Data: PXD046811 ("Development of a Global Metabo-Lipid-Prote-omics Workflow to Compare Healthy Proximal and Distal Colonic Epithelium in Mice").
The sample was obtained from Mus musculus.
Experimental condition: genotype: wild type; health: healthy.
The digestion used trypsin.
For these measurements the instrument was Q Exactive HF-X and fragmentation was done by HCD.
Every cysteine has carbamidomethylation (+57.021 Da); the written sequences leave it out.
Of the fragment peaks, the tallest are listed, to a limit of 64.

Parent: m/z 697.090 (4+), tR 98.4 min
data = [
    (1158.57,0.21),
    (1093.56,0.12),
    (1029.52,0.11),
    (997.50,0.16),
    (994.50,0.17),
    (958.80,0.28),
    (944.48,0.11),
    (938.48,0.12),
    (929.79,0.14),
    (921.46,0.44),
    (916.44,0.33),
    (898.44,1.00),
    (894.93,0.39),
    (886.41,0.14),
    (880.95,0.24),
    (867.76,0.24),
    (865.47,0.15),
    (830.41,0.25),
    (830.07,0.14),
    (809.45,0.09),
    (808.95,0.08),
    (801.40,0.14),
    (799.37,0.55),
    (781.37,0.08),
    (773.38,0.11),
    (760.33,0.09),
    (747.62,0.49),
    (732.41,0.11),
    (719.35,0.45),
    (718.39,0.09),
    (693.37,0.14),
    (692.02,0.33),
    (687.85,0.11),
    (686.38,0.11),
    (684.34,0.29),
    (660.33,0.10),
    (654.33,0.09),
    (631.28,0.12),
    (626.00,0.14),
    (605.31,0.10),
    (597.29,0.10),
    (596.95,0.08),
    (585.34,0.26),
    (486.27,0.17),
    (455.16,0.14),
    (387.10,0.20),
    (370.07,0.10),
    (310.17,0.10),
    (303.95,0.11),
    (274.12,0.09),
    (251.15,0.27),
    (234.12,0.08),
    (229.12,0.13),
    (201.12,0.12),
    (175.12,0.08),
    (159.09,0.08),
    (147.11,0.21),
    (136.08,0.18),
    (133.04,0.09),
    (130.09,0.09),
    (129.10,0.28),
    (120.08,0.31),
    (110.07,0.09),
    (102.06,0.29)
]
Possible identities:
- SRLEVTDDLEKVCNEVVDTCLYK - 0.99
Calculated mass: 2784.3310 Da
Matched intensity: 49%
Cleavages seen: 15 of 22
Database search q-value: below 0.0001
Source protein: Protein phosphatase 1A (Ppm1a, P49443)
Location: 256-278
Taxon: Mus musculus
Peak labels: y7 898.44, y6 799.37, b15^2 894.93, b8 916.44, y5 684.34, imm(E) 102.06, y1-18 129.10, b5 585.34, b14^2 830.41, y1 147.11, b10 1158.57, imm(Y) 136.08, b4 486.27, y8 997.50, b15-17^2 886.41, b12^2 693.37, int(EV) 229.12, int(VT) 201.12, b6 686.38, b13^2 773.38, b9 1029.52, b15^3+i 597.29, y2 310.17, imm(C(cam)) 133.04, y1-17 130.09, int(CL) 274.12, b15^3 596.95